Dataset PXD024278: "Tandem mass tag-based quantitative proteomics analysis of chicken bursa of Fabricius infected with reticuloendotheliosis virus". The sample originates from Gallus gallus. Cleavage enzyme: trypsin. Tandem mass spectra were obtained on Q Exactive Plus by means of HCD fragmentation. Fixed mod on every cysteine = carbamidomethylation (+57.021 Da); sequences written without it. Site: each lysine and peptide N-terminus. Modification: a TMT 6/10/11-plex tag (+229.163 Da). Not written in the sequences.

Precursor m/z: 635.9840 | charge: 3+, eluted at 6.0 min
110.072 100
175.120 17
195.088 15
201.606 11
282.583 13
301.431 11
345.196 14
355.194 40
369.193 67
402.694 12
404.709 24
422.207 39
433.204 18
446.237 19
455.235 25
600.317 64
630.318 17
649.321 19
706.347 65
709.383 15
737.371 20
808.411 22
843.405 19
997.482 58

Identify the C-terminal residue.
Arginine, written R.

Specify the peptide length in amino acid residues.
18 amino acid residues.

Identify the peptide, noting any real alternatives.
DTPGHATPGHGGATSSAR (confidence 99%)

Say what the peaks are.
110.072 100 Imm-H
175.120 17 y(1)
195.088 15 internal GH
201.606 11 y(4)-H2O(2+)
282.583 13 ?
301.431 11 ?
345.196 14 b(1)
355.194 40 ?
369.193 67 b(5)(2+)
402.694 12 ?
404.709 24 b(6)(2+)
422.207 39 y(9)(2+)
433.204 18 ?
446.237 19 b(2)
455.235 25 b(7)(2+)
600.317 64 b(4)
630.318 17 ?
649.321 19 y(7)
706.347 65 y(8)
709.383 15 a(5)
737.371 20 b(5)
808.411 22 b(6)
843.405 19 y(9)
997.482 58 y(11)

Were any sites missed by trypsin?
No missed cleavages.

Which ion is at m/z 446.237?
At m/z 446.237 the ion is b(2), which denotes the first 2 residues (DT), charge 1+.